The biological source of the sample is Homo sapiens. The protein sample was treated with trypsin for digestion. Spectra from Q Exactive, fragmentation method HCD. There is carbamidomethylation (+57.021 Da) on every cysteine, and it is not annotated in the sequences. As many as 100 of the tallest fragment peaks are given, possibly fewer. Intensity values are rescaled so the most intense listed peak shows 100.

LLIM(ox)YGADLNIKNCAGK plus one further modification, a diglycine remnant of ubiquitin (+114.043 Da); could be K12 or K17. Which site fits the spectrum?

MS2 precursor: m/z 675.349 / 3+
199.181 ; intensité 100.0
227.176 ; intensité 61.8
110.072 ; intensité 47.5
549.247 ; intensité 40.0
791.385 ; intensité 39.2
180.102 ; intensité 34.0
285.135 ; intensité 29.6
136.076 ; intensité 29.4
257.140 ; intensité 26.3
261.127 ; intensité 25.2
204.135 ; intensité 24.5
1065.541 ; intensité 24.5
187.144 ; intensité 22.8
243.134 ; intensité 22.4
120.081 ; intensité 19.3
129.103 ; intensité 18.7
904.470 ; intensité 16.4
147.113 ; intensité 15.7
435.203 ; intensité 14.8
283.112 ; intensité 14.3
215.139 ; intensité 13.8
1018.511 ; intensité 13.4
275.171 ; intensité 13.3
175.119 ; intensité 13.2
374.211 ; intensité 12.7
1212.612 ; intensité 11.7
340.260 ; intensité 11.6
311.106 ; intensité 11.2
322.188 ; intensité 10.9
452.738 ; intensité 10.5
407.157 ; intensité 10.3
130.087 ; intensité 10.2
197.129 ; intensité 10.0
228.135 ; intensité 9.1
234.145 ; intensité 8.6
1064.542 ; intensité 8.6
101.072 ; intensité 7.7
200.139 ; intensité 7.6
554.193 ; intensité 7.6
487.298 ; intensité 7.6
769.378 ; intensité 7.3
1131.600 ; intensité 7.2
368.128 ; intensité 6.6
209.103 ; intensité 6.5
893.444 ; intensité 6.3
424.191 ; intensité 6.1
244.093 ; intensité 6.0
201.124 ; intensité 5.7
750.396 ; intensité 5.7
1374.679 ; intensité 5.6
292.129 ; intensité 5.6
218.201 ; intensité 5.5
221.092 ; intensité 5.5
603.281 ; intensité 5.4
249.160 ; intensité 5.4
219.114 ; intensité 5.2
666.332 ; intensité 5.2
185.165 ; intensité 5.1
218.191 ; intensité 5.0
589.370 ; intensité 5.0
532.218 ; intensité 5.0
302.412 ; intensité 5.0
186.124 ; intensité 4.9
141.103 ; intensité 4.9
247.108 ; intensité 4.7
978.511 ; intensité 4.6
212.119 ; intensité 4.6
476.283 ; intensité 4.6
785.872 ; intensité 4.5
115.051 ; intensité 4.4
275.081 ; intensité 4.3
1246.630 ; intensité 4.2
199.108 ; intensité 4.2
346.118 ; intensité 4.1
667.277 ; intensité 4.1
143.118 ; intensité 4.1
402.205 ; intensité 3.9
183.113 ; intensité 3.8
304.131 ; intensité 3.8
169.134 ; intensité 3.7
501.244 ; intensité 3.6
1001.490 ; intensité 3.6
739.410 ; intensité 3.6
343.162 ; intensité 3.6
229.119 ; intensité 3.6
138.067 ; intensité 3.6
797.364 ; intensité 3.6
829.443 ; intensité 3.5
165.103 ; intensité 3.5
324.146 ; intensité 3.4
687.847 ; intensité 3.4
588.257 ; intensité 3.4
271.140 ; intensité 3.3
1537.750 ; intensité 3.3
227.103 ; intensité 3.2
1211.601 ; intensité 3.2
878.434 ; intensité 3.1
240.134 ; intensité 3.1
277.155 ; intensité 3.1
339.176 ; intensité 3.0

The modified residue is K12: LLIM(ox)YGADLNIK(gg)NCAGK. The ion evidence from y1 at 147.113, y2 at 204.135 and y4 at 435.203 matches a modified K12 and not a modification on K17.

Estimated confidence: almost certain
Fragment annotation: 199.181 = a2 | 227.176 = b2 | 549.247 = y5 | 791.385 = y6 | 136.076 = Imm-Y | 261.127 = internal IM(ox) | 204.135 = y2 | 129.103 = y1-H2O | 904.470 = y7 | 147.113 = y1 | 435.203 = y4 | 283.112 = internal M(ox)Y-CO | 1018.511 = y8 | 275.171 = y3 | 374.211 = internal LIM(ox) | 340.260 = b3 | 311.106 = internal M(ox)Y | 452.738 = y7^2 | 407.157 = internal YGAD | 130.087 = y1-NH3 | 228.135 = internal LN | 200.139 = internal LN-CO | 487.298 = b4 | 769.378 = y13^2 | 1131.600 = y9 | 368.128 = internal M(ox)YG | 893.444 = b8 | 424.191 = internal IM(ox)Y | 244.093 = internal GAD | 201.124 = internal DL-CO | 1374.679 = y12 | 292.129 = internal YGA | 221.092 = internal YG | 532.218 = y5-NH3 | 186.124 = y2-H2O | 275.081 = internal NC | 1246.630 = y10 | 346.118 = internal NCA | 501.244 = y8-NH3^2 | 1001.490 = y8-NH3 | 343.162 = internal DLN | 229.119 = internal DL | 829.443 = b8-CH4SO | 687.847 = y12^2 | 588.257 = internal K(gg)NCA | 1537.750 = y13